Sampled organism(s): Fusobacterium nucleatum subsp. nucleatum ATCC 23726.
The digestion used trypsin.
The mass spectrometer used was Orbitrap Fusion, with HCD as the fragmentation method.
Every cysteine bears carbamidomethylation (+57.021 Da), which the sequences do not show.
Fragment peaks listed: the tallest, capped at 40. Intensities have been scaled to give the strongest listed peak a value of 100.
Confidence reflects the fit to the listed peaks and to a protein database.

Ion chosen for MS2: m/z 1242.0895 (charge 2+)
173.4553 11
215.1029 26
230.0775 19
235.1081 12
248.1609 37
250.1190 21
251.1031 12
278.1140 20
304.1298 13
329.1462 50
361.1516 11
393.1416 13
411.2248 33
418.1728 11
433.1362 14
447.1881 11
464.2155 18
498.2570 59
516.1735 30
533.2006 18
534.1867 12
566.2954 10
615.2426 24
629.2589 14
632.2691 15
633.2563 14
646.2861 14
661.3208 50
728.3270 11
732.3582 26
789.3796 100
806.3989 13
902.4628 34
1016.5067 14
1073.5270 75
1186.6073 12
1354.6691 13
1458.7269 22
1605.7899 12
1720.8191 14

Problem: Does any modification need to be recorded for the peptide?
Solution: No, none.

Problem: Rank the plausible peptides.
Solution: VDNYGTIDFSQGIGNIGAYSYTK - almost certain

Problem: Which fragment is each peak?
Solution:
m/z 789.38: y7
m/z 1073.53: y10
m/z 498.26: y4
m/z 661.32: y5
m/z 329.15: b3
m/z 248.16: y2
m/z 902.46: y8
m/z 411.22: y3
m/z 215.10: b2
m/z 732.36: y6
m/z 1458.73: y14
m/z 250.12: internal NY-CO
m/z 278.11: internal NY
m/z 230.08: internal DN
m/z 632.27: b6-H2O
m/z 633.26: b6-NH3
m/z 1720.82: y16
m/z 1016.51: y9
m/z 1354.67: y13-NH3
m/z 393.14: internal DNY
m/z 1186.61: y11
m/z 251.10: internal YS
m/z 235.11: internal FS
m/z 1605.79: y15

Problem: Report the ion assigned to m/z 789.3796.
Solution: You are looking at y7 at m/z 789.3796, which corresponds to the last 7 residues (GAYSYTK), charge 1+.

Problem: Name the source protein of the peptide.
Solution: Autotransporter beta-domain protein (HMPREF0397_1283, D5RDJ8), residues 1639 to 1661.

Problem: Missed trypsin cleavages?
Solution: The peptide contains none.

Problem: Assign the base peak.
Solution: m/z 789.3796 is due to y7, that is, the last 7 residues (GAYSYTK), charge 1+.